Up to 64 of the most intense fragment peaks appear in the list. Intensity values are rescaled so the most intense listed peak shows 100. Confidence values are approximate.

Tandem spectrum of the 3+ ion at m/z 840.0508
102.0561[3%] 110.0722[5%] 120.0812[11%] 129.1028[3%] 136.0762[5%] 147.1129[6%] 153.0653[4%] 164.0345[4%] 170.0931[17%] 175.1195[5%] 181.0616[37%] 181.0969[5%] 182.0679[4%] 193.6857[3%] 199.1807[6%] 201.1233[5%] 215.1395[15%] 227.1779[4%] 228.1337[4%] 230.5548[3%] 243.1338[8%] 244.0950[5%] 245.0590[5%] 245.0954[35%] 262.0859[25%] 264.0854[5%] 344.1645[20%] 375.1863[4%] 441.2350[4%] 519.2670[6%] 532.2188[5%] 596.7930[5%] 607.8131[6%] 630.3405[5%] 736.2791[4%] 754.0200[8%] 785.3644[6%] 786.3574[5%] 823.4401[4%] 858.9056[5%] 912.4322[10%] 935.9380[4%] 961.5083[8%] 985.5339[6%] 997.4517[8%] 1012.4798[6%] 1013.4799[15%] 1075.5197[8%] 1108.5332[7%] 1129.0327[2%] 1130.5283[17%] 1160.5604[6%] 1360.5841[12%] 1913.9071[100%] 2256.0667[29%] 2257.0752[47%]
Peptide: NM[Oxidation]PM[Oxidation]VPTLELFESPDHEGWTR 90%
Modifications: oxidation on M2 and oxidation on M4
Formula: C110H164N28O36S2
Theoretical neutral mass: 2517.1304 Da
Precursor mass error: +0.0 ppm
Bonds covered: 7 of 20
Residues whose order the peaks leave open: N1-M2, P3-V5, P6-L10, F11-S13, P14-D15, H16-E17, G18-T20
Ions assigned:
m/z 175.1195: y1
m/z 519.2670: y4
m/z 785.3644: y6
m/z 997.4517: y8
m/z 1360.5841: y11
m/z 1913.9071: y16
m/z 2257.0752: y19
m/z 1129.0327: y19^2
m/z 262.0859: b2
m/z 245.0590: b2-NH3
m/z 344.1645: int. PM[Oxidation]V
m/z 441.2350: int. PTLE
m/z 102.0561: imm E
m/z 110.0722: imm H
m/z 120.0812: imm F

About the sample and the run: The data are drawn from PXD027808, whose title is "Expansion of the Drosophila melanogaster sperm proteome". The sample is from Drosophila melanogaster. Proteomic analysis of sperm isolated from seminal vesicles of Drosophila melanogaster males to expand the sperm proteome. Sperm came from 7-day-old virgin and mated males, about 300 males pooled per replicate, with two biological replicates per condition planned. Digestion enzyme: trypsin. Spectra from Q Exactive.